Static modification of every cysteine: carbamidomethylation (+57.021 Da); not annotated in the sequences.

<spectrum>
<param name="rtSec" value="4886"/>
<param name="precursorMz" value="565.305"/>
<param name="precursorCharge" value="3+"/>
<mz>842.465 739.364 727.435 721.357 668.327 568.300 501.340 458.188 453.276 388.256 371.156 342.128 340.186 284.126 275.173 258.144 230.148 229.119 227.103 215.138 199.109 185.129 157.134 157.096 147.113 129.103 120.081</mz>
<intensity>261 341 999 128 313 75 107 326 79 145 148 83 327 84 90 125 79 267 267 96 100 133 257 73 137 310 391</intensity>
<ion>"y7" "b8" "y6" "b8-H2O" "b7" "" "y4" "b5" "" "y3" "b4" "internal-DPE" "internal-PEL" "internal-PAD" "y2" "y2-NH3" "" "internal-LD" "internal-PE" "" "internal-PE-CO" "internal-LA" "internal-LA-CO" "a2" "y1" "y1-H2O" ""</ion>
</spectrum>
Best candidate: SPADSPLALDPELLQK
ID confidence: firm
Modified residues: none
Matched intensity: 87%
Bonds covered: 10 of 15
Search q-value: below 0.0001

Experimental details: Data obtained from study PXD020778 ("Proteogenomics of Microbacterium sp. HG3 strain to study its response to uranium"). The sample was taken from Microbacterium sp. Sample conditions: strain: HG3. Digestion protease: trypsin. Instrument | Q Exactive HF.